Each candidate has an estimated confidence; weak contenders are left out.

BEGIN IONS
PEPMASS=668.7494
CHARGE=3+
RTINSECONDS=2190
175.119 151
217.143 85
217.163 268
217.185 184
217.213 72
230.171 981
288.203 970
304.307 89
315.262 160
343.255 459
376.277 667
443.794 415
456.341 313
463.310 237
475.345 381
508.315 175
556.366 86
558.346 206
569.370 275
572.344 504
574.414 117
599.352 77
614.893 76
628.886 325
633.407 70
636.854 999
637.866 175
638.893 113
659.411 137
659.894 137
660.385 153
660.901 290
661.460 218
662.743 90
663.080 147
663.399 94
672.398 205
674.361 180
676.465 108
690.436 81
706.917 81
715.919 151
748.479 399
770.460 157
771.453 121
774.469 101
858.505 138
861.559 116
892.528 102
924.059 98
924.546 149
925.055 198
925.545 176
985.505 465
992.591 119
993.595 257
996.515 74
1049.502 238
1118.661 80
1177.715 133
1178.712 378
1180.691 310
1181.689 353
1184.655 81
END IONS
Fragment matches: y1 +K(+229.16) (376.28) | y2 +V (475.35) | y3 +V (574.41) | y5 +SS (748.48) | y6 +L (861.56) | y8 +EQ (1118.66) | b4^2+ (443.79) | b5^2+ +E (508.32) | b6^2+ +Q (572.34) | b7^2+ +L (628.89) | b8^2+ +S (672.40) | b9^2+ +S (715.92) | b8-18^2+ (663.40) | b9-18^2+ (706.92) | p-18^3+ (662.74) | p-17^3+ (663.08) | cleaved tag (230.17)
Shortlist:
1. (+229.16)-K(+229.16)LADEQLSSVVK(+229.16) | 99%
Monoisotopic mass: 2003.2235 Da
Precursor mass error: +1.4 ppm
Intensity explained: 33%
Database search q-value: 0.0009
Order taken from the database: K1-D4

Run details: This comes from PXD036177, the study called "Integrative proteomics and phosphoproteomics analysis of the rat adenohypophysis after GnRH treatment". Material from Rattus norvegicus was analysed. Conditions of this sample: material: adenohypophysis; multiplexed conditions: negative control and GnRH (gonadorelin) treated. Digestion of the proteins employed trypsin. Instrument: Q Exactive HF; fragmentation: HCD.